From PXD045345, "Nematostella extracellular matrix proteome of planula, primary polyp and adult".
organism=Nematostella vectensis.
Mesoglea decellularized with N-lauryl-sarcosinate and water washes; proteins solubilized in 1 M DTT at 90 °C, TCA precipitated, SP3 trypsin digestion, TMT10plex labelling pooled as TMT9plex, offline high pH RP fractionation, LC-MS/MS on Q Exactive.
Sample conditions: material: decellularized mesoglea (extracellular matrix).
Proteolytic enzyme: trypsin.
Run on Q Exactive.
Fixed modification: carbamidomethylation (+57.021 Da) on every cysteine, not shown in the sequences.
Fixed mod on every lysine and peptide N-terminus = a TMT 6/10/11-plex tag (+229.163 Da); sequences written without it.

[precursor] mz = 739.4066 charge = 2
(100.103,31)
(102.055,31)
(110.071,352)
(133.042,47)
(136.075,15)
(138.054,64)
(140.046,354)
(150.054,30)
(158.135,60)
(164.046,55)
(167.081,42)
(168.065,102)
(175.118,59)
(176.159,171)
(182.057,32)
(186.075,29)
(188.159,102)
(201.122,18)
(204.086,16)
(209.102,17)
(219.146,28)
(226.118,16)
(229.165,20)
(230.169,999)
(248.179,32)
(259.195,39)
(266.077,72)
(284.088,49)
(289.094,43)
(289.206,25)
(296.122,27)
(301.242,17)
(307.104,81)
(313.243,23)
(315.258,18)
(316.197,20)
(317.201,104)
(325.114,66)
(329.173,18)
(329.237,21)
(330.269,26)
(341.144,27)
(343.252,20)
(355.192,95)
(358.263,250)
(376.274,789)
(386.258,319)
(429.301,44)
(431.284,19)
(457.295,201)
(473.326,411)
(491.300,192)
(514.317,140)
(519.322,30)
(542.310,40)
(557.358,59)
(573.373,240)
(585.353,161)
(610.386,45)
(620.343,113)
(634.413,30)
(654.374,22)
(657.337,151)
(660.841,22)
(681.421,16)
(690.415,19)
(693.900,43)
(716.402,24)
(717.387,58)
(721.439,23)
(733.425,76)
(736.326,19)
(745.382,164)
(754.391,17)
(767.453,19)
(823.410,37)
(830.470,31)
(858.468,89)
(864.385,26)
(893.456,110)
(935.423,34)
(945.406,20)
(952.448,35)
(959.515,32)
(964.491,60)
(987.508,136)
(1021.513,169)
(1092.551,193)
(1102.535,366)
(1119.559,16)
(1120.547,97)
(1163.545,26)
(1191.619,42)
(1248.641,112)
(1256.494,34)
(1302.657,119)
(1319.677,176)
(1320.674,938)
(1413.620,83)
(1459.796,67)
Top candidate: GVAGACLEDK
Confidence: confident, 99%
Modified residues: only the fixed ones; Formula: C57[13C]8H110N14[15N]2O20S; Monoisotopic mass: 1476.8012 Da; Precursor mass error: -1.7 ppm; Matched intensity: 48%; Bonds covered: 9 of 9; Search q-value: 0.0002; Protein: phosphoenolpyruvate mutase (NEMVEDRAFT_v1g189422, A7SG07); Residues: 94-103; Precursor neutral mass: 1476.799 Da; Residues the ladder does not order: none
Identified fragments:
m/z 102.055: imm(E)
m/z 133.042: imm(C(cam))
m/z 230.169: cleaved tag
m/z 259.195: a1
m/z 289.094: int GAC
m/z 358.263: a2
m/z 376.274: y1
m/z 386.258: b2
m/z 429.301: a3
m/z 457.295: b3
m/z 491.300: y2
m/z 514.317: b4
m/z 557.358: a5
m/z 585.353: b5
m/z 620.343: y3
m/z 716.402: y4-NH3
m/z 717.387: a6
m/z 733.425: y4
m/z 745.382: b6
m/z 830.470: a7
m/z 858.468: b7
m/z 893.456: y5
m/z 959.515: a8
m/z 964.491: y6
m/z 987.508: b8
m/z 1021.513: y7
m/z 1092.551: y8
m/z 1102.535: b9
m/z 1191.619: y9